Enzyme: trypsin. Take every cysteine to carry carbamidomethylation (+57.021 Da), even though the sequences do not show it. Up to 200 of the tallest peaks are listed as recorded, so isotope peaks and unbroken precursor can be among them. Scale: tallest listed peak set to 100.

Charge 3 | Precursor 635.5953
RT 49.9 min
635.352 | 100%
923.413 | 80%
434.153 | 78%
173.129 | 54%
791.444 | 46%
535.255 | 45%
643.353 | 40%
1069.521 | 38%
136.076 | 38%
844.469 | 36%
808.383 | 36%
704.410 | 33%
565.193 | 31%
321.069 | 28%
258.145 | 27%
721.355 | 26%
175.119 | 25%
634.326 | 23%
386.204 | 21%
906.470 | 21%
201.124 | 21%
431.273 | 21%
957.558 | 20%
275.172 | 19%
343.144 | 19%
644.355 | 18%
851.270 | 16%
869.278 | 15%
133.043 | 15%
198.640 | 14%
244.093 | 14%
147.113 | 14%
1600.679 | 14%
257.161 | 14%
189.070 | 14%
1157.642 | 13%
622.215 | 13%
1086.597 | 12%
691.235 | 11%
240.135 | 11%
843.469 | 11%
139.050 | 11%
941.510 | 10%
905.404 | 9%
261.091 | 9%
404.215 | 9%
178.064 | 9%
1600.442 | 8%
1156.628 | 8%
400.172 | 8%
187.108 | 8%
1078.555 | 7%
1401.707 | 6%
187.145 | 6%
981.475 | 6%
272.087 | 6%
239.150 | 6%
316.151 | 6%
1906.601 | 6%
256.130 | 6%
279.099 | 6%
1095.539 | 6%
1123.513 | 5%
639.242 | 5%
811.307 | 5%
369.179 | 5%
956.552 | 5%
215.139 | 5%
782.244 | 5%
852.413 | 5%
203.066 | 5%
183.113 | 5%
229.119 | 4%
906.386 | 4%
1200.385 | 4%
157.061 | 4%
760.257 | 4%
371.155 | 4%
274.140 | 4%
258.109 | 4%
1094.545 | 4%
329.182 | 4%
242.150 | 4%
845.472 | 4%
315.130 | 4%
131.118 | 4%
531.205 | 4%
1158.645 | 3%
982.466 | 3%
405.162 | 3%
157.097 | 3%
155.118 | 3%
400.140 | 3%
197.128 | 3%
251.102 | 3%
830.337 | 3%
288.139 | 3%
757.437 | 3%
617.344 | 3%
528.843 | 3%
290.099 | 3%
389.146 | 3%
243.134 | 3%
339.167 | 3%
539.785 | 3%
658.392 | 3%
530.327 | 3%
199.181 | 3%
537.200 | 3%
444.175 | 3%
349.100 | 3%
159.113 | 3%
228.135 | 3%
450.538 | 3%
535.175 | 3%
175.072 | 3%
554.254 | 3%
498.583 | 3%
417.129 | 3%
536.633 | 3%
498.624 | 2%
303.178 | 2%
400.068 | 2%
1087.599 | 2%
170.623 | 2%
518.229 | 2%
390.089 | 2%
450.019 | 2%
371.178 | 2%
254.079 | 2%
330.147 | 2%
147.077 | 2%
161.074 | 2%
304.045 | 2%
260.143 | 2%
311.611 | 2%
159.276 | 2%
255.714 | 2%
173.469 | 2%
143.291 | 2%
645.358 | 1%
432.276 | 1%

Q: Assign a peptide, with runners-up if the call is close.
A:
- CCLMGCSIDSSVMEQK [0.99]

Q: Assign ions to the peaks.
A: y1 147.113, y2 275.172, y3 404.215, y4 535.255, y6 721.355, y7 808.383, y8 923.413, b2 321.069, b3 434.153, b4 565.193, b5 622.215, b6 782.244, b7 869.278, y2-H2O 257.161, y2-NH3 258.145, y3-H2O 386.204, y4-NH3 518.229, y8-H2O 905.404, y8-NH3 906.386, b7-H2O 851.270, a1 133.043, a4 537.200, internal SSV-H2O 256.130, internal DSS-H2O 272.087, internal SSV 274.140, internal DSS 290.099, internal SID 316.151, internal MGC 349.100, internal CLM 405.162

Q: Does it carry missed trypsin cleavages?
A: There are none.

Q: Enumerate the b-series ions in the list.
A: b2, b3, b4, b5, b6 and b7.

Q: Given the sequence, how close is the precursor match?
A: The calculated m/z comes out at 635.5942, for an error of +1.8 ppm.